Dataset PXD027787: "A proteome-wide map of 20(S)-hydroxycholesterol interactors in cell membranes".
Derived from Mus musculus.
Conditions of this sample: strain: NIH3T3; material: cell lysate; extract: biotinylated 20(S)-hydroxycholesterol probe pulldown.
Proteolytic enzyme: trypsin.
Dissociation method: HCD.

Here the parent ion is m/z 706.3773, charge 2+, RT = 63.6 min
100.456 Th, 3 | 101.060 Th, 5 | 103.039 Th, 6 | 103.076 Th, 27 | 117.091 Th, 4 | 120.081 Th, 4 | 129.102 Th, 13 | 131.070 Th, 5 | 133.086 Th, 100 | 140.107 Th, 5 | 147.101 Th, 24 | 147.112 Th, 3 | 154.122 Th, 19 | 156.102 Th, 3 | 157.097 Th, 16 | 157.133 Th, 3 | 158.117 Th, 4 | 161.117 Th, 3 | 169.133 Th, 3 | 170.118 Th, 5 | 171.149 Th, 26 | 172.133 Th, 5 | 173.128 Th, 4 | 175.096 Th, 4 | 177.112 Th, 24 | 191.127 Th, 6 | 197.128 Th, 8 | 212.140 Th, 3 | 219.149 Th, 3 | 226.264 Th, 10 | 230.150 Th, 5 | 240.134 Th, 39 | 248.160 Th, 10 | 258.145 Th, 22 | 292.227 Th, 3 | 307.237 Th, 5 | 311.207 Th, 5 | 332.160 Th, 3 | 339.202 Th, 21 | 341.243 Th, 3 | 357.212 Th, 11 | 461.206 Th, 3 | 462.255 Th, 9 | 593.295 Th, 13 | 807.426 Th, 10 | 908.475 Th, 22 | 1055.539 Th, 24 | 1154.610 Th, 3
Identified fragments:
imm F: 120.081
a1: 129.102
y1: 147.112
b1: 157.097
a2: 230.150
b2-H2O: 240.134
y2: 248.160
b2: 258.145
b3-H2O: 339.202
b3: 357.212
internal TLMD: 461.206
y4: 462.255
y5: 593.295
y7: 807.426
y8: 908.475
y9: 1055.539
y10: 1154.610
Leading candidate: [Carbamyl]-LTVFTTLMDVTK
Confidence: fairly high
PTMs: carbamylation on the N-terminus
Precursor mass error: -2.0 ppm
Explained intensity: 41%
Backbone bonds with an ion: 9 of 11
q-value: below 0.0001